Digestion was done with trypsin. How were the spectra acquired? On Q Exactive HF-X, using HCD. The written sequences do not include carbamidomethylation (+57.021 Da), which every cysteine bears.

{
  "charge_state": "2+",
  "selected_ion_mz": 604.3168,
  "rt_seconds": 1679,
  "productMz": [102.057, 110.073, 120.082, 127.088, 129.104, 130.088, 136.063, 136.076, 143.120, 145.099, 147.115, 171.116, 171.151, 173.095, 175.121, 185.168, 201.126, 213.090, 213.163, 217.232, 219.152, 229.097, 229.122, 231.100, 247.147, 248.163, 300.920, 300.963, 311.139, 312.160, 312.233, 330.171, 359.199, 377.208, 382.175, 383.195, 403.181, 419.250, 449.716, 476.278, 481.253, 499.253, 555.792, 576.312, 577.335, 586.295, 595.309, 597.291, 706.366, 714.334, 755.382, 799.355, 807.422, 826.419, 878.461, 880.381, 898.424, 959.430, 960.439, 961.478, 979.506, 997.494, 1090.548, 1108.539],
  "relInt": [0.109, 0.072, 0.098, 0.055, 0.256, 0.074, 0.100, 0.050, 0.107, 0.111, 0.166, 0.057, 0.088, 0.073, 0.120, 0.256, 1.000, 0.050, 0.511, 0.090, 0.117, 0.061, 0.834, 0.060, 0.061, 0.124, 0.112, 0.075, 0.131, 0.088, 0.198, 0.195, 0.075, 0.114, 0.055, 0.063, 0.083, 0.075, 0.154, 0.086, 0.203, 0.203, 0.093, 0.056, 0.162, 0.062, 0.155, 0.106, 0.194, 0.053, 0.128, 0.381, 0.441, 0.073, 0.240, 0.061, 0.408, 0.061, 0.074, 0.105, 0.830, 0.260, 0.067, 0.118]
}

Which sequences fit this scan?
VETATETVETK
Confidence in the match: 99%
Not ruled out: nothing close

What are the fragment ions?
102.057 (E immonium) | 129.104 (y1-H2O) | 130.088 (y1-NH3) | 145.099 (TA-CO internal) | 147.115 (y1) | 173.095 (TA internal) | 201.126 (a2) | 213.090 (ET-H2O internal) | 229.122 (b2) | 231.100 (ET internal) | 248.163 (y2) | 312.160 (b3-H2O) | 330.171 (b3) | 359.199 (y3-H2O) | 377.208 (y3) | 383.195 (b4-H2O) | 476.278 (y4) | 481.253 (y9-H2O²⁺) | 577.335 (y5) | 595.309 (precursor-H2O²⁺) | 706.366 (y6) | 714.334 (b7-H2O) | 807.422 (y7) | 878.461 (y8) | 979.506 (y9) | 1090.548 (y10-H2O) | 1108.539 (y10)

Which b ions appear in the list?
b2 and b3.

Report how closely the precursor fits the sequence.
Calculated m/z 604.3063 implies an error of +17.4 ppm.

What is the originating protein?
G5 domain-containing protein (CNY62_06125, A0A1D2KGJ2, Brochothrix thermosphacta), residues 217 to 227.

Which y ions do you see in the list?
y1, y2, y3, y4, y5, y6, y7, y8, y9 and y10.